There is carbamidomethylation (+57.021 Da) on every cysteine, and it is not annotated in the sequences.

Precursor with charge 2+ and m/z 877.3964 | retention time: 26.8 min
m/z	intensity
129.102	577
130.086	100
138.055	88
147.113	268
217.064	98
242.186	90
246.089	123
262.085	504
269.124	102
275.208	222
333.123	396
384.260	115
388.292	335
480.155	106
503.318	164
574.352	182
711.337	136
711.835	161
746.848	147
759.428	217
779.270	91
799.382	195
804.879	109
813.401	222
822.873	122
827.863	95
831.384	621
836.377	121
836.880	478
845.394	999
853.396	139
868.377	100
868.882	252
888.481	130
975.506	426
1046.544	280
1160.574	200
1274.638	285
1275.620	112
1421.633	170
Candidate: M(+15.99)NAM(+15.99)NNASENAADLKK (prob. 0.99)
Formula: C68H116N22O28S2 | Calculated mass: 1752.7771 Da | Mass error: +0.7 ppm | Share of listed intensity explained: 70% | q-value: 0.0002 | Residues the ladder does not order: M1-N2, N10-A11
Identified fragments: 129.10 is y1-H2O; 130.09 is y1-NH3; 147.11 is y1; 242.19 is LK internal; 262.09 is b2; 269.12 is b3-CH4SO; 275.21 is y2; 333.12 is b3; 388.29 is y3; 480.16 is b4; 503.32 is y4; 574.35 is y5; 711.34 is y13^2+; 711.84 is y13^2+ M+1; 746.85 is y14^2+; 759.43 is y7; 779.27 is b7; 845.39 is precursor-CH4SO^2+; 868.38 is precursor-H2O^2+; 868.88 is precursor-NH3^2+; 888.48 is y8; 975.51 is y9; 1046.54 is y10; 1160.57 is y11; 1274.64 is y12

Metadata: The sample under study is from Marchantia polymorpha. Experimental condition: run type: fraction series; material: thallus with rhizoids; pooled conditions: Tak-1, Tak-2, Mpfer-1, Mpmri-1; extract: strong cation exchange fractionation; fraction: SCX fraction 6. Digest: trypsin. Instrument and fragmentation method: Q Exactive Plus, HCD.